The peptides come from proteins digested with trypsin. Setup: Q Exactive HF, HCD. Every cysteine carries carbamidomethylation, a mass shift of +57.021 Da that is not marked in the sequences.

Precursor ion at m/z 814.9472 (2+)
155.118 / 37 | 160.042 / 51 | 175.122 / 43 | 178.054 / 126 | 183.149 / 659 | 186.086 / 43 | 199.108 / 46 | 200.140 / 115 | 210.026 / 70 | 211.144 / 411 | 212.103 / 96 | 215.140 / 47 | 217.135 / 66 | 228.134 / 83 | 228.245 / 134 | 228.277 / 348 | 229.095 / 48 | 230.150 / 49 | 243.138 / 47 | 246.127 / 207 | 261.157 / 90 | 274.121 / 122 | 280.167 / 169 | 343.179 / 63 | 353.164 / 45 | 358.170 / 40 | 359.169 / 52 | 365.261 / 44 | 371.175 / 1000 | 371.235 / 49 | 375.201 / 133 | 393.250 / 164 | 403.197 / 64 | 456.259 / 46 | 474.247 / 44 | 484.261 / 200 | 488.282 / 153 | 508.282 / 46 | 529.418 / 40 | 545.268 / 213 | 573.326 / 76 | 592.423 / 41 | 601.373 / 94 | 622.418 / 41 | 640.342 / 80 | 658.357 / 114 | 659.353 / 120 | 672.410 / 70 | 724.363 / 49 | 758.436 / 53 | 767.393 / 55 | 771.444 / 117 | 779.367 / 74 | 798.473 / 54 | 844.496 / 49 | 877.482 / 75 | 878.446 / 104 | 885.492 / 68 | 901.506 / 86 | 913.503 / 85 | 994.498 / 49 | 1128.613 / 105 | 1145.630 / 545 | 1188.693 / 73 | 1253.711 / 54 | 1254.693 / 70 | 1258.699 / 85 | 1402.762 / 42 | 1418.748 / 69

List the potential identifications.
PICLPFGTAAILNNK
ID confidence: 99%
Not ruled out: none

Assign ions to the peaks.
183.149 → a2
200.140 → int LN-CO
211.144 → b2
228.134 → int LN
229.095 → int NN
246.127 → int IC-CO
261.157 → y2
274.121 → int IC
343.179 → a3
353.164 → b3-H2O
358.170 → y3-NH3
371.175 → b3
375.201 → y3
403.197 → int PFGT
484.261 → b4
488.282 → y4
573.326 → y11²⁺
601.373 → y5
672.410 → y6
767.393 → b7-H2O
844.496 → y8
901.506 → y9
1128.613 → y11-NH3
1145.630 → y11
1254.693 → b12
1258.699 → y12
1418.748 → y13

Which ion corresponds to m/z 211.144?
m/z 211.144 represents b2, namely the first 2 residues (PI), charge 1+.

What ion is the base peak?
What appears at m/z 371.175 is b3, namely the first 3 residues (PIC), charge 1+.